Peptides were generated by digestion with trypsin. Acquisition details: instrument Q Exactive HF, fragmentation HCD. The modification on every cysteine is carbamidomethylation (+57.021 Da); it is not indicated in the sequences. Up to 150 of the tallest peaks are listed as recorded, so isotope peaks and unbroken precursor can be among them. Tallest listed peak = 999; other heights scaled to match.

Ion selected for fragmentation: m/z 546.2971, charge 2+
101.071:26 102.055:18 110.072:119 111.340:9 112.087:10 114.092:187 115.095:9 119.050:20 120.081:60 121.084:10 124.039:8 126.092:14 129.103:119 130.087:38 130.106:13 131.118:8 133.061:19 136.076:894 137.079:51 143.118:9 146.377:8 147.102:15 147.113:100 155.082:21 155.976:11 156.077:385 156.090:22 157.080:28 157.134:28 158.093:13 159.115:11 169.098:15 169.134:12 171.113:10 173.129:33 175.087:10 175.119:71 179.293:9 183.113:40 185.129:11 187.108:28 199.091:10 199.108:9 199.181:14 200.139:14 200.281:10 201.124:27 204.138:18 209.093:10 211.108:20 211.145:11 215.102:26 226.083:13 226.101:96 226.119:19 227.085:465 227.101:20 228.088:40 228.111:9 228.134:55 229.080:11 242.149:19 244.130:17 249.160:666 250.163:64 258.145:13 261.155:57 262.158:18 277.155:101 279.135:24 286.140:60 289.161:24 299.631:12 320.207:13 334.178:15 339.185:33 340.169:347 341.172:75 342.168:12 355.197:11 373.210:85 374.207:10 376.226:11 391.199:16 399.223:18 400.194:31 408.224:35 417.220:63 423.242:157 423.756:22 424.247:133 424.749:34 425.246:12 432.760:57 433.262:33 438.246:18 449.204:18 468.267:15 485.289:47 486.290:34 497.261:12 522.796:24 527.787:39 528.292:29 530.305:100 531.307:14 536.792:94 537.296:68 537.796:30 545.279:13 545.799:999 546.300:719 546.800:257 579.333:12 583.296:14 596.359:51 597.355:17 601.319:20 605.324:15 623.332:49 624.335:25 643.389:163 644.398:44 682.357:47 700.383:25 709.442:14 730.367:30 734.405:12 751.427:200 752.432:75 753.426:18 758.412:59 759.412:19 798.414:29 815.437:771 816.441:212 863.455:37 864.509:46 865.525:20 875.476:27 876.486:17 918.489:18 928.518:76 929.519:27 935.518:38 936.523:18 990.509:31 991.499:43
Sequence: YIGDIIQNR [confident, 99%]
Molecular formula: C48H78N14O15
Theoretical neutral mass: 1090.5771 Da
Error: +2.3 ppm
Explained intensity: 44%
Bond coverage: 8 of 8
Observed mass: 1090.580 Da
Matched peaks: 136.08 immonium Y, 815.44 y7, 546.30 parent^2, 249.16 a2, 546.80 parent^2 isotope, 816.44 y7 isotope, 643.39 y5, 277.16 b2, 530.31 y4, 928.52 y8, 175.12 y1, 250.16 a2 isotope, 417.22 y3, 286.14 internal IGD, 758.41 y6, 137.08 immonium Y isotope, 644.40 y5 isotope, 408.22 y7^2, 400.19 y3-NH3, 798.41 y7-NH3, 929.52 y8 isotope, 101.07 immonium Q, 289.16 y2, 242.15 internal IQ, 759.41 y6 isotope, 449.20 b4, 399.22 internal IGDI, 334.18 b3, 531.31 y4 isotope, 158.09 y1-NH3, 171.11 internal IG, 112.09 immonium R-NH3, 143.12 internal IG-CO